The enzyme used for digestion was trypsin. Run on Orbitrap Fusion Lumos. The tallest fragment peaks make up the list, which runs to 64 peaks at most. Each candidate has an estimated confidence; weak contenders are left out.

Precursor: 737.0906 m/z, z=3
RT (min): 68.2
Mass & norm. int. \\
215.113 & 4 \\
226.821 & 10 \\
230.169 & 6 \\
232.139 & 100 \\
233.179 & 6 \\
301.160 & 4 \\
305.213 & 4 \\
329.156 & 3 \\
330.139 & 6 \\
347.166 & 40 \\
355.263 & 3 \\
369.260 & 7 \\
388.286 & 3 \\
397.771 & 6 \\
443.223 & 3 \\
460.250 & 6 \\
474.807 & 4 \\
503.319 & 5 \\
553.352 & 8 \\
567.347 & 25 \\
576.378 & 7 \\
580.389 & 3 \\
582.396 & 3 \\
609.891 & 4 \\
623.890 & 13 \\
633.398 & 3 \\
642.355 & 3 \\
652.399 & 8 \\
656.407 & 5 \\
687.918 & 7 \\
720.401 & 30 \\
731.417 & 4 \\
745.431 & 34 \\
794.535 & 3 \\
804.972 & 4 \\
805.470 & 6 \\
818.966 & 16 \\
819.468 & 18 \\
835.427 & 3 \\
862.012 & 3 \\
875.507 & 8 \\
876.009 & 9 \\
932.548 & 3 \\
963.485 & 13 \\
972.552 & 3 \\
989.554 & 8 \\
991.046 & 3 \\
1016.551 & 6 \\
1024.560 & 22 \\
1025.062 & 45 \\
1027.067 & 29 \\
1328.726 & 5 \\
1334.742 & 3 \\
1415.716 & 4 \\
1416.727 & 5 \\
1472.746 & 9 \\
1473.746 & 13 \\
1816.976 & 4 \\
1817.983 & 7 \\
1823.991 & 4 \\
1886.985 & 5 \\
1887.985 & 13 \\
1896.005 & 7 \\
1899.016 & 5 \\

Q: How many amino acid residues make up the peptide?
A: Residue count: 16.

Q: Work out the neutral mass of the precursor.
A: M = (m/z − 1.00728) × 3 = 2208.250 Da.

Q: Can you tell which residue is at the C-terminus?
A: The residue is arginine (R).

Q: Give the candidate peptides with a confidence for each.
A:
1) (+304.21)-K(+304.21)GPGGQIGADFIIN(+0.98)GR, 99%

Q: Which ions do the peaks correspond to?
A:
232.14 → y2
347.17 → y3
460.25 → y4
720.40 → y6
835.43 → y7
963.49 → y9
1415.72 → y14
1472.75 → y15
369.26 → b1^2
794.54 → b2
397.77 → b2^2
474.81 → b4^2
503.32 → b5^2
567.35 → b6^2
623.89 → b7^2
652.40 → b8^2
687.92 → b9^2
745.43 → b10^2
818.97 → b11^2
875.51 → b12^2
989.55 → b14^2
215.11 → y2-NH3
329.16 → y3-H2O
330.14 → y3-NH3
443.22 → y4-NH3
731.42 → prec-NH3^3
305.21 → intact tag
819.47 → b11^2 isotope
876.01 → b12^2 isotope
1416.73 → y14 isotope
1473.75 → y15 isotope

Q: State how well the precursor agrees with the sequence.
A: Expected m/z 737.0910; deviation -0.6 ppm.